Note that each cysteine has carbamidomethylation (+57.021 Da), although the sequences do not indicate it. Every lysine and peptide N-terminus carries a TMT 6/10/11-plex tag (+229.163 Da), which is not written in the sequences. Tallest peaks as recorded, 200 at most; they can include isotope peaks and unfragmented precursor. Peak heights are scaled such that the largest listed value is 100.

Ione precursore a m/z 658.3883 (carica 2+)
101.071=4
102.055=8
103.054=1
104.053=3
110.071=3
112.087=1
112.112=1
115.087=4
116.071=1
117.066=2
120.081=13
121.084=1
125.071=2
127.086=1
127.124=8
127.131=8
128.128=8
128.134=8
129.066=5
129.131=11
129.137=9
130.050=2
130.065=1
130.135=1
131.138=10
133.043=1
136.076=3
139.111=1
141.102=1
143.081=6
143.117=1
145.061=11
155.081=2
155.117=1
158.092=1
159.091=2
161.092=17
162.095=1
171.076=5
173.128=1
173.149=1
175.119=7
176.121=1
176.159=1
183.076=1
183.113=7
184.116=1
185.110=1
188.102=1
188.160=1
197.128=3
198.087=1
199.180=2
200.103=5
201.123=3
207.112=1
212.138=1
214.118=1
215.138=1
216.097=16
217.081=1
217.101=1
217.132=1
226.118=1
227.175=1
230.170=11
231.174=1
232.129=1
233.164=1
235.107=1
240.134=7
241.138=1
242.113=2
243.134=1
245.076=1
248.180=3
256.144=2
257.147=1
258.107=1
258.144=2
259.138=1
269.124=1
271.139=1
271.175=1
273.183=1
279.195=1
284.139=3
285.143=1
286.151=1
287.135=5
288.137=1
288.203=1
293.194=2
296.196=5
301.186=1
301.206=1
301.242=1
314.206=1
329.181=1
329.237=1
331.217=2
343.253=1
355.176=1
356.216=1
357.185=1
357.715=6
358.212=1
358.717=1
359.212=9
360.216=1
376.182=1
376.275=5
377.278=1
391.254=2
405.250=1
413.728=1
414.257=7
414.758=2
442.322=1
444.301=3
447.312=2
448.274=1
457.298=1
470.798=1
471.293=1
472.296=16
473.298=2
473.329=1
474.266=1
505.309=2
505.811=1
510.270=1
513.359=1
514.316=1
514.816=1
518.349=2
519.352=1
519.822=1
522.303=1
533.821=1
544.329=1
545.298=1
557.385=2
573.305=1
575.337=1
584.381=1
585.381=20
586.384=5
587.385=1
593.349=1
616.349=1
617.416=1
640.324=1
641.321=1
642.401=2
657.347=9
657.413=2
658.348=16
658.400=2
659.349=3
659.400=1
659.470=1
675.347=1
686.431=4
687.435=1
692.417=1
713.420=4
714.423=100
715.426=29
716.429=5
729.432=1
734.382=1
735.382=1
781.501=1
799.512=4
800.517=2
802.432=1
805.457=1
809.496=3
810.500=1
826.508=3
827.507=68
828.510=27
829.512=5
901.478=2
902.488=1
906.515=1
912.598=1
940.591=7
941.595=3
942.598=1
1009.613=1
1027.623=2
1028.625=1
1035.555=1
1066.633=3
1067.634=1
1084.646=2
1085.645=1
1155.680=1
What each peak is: 101.071 int. GA-CO, 102.055 immonium E, 117.066 int. SG-CO, 127.124 reporter, 127.131 reporter, 128.128 reporter, 128.134 reporter, 129.066 int. GA, 129.131 reporter, 129.137 reporter, 130.135 reporter, 131.138 reporter, 143.081 y2-H2O, 145.061 int. SG, 161.092 y2, 162.095 y2 M+1, 173.128 int. IS-CO, 183.113 int. IS-H2O, 184.116 int. IS-H2O M+1, 198.087 int. SGA-H2O, 199.180 int. LI-CO, 200.103 int. GAA, 201.123 int. IS, 214.118 y3-H2O, 215.138 int. IE-CO, 216.097 int. SGA, 217.101 int. SGA M+1, 227.175 int. LI, 230.170 whole tag, 231.174 whole tag M+1, 232.129 y3, 240.134 int. ISG-H2O, 241.138 int. ISG-H2O M+1, 243.134 int. IE, 258.144 int. ISG, 271.139 y4-H2O, 287.135 int. SGAA, 288.137 int. SGAA M+1, 296.196 int. IIS-H2O, 314.206 int. IIS, 329.181 int. ISGA, 331.217 a1, 356.216 int. LIE, 359.212 b1, 360.216 b1 M+1, 376.182 y5, 444.301 a2, 472.296 b2, 473.298 b2 M+1, 557.385 a3, 585.381 b3, 586.384 b3 M+1, 587.385 b3 M+2, 686.431 a4, 687.435 a4 M+1, 714.423 b4, 715.426 b4 M+1, 716.429 b4 M+2, 799.512 a5, 800.517 a5 M+1, 809.496 b5-H2O, 810.500 b5-H2O M+1, 827.507 b5, 828.510 b5 M+1, 829.512 b5 M+2, 912.598 a6, 940.591 b6, 941.595 b6 M+1, 942.598 b6 M+2, 1009.613 b7-H2O, 1027.623 b7, 1028.625 b7 M+1, 1066.633 b8-H2O, 1067.634 b8-H2O M+1, 1084.646 b8, 1085.645 b8 M+1, 1155.680 b9
Suggested sequence: ELIEIISGAAA
Chance of being right: 99%
Calculated monoisotopic mass: 1314.7598 Da
Precursor error: +1.7 ppm
Explained intensity: 72%
Bonds covered: 9 of 10
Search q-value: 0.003
Species: Oreochromis niloticus

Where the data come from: Organism of origin: Oreochromis niloticus niloticus. Sample details: fraction: 10. The peptides come from proteins digested with trypsin. Fragmentation by HCD; spectra measured on Q Exactive.